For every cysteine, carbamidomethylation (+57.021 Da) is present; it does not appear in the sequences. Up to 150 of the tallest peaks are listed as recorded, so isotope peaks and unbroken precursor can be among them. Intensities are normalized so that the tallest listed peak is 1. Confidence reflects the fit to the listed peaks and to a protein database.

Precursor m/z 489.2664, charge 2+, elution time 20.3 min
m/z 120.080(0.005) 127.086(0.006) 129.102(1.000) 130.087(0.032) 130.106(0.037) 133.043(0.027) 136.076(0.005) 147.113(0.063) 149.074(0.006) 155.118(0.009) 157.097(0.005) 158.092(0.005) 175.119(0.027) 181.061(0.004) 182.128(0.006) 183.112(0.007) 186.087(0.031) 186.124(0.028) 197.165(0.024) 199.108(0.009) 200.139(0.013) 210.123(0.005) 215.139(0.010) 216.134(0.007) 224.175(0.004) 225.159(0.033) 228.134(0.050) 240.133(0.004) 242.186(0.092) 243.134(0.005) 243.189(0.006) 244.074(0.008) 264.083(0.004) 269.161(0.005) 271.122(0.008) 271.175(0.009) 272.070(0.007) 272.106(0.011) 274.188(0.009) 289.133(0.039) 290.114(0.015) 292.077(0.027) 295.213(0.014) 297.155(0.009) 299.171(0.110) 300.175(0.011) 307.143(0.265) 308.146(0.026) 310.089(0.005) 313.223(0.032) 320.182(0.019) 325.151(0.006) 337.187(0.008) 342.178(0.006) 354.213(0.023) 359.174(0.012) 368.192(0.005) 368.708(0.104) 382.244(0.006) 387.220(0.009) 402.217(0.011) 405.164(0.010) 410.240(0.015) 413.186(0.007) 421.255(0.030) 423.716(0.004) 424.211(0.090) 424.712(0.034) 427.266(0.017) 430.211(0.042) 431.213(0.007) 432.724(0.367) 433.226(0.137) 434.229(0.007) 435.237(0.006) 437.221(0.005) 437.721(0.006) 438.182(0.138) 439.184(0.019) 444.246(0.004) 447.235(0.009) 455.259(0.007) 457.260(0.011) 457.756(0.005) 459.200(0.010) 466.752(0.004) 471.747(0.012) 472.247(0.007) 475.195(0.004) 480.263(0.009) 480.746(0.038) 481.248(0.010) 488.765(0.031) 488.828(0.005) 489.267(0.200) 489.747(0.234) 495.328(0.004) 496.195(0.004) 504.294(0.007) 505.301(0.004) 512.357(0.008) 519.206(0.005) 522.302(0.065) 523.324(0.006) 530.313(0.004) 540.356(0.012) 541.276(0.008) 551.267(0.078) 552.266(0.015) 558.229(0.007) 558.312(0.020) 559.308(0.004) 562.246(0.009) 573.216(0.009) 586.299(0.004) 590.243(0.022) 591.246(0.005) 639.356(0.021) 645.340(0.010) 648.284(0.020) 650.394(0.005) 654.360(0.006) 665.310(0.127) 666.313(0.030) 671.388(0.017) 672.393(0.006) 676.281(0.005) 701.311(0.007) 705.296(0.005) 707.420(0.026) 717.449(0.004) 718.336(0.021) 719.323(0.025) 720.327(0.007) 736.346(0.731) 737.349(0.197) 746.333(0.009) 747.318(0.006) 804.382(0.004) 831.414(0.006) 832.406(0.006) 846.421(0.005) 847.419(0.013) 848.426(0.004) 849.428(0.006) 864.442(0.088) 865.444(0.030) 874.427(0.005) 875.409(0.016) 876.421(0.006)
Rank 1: LKANLMCK
Estimated confidence: high
Lower-ranked matches: -
PTMs: only the fixed ones
Molecular formula: C41H76N12O11S2
Calculated mass: 976.5198 Da
Error: -1.6 ppm
Matched intensity: 78%
Precursor neutral mass: 976.518 Da
Order not fixed by the main ion series: none
Matched peaks:
ion	m/z
y1-H2O+	129.102
y6+	736.346
y7++	432.724
y2+	307.143
precursor++	489.267
y6+ 13C	737.349
y3+	438.182
y7++ 13C	433.226
y5+	665.310
internal-ANL	299.171
b2+	242.186
y7-NH3++	424.211
y7+	864.442
y4+	551.267
y1+	147.113
internal-NL	228.134
internal-ANLM	430.211
y2-H2O+	289.133
y1-H2O+ 13C	130.106
y7-NH3++ 13C	424.712
b2-NH3+	225.159
b3+	313.223
y1-NH3+	130.087
internal-AN	186.087
y7+ 13C	865.444
y5+ 13C	666.313
internal-MC	292.077
imm(C(cam))	133.043
y2+ 13C	308.146
y6-NH3+	719.323
y5-NH3+	648.284
y3+ 13C	439.184
b4+	427.266
b6+	671.388
b4-NH3+	410.240
y2-NH3+	290.114
y4+ 13C	552.266
b3-H2O+	295.213
y7-NH3+	847.419
internal-KA	200.139
internal-NLM	359.174
internal-ANL 13C	300.175
internal-LMC	405.164
precursor-H2O++	480.263
y6-NH3+ 13C	720.327
internal-ANLM 13C	431.213
b2+ 13C	243.189
b6-NH3+	654.360
b7+	831.414
b5-NH3+	523.324
b6+ 13C	672.393
internal-NLMC	519.206
internal-AN-CO	158.092
b2-H2O+	224.175
y7-NH3+ 13C	848.426
internal-MC-CO	264.083

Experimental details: Sample conditions: run type: standard. Fragment ions were generated by HCD. Origin: chemical peptide synthesis.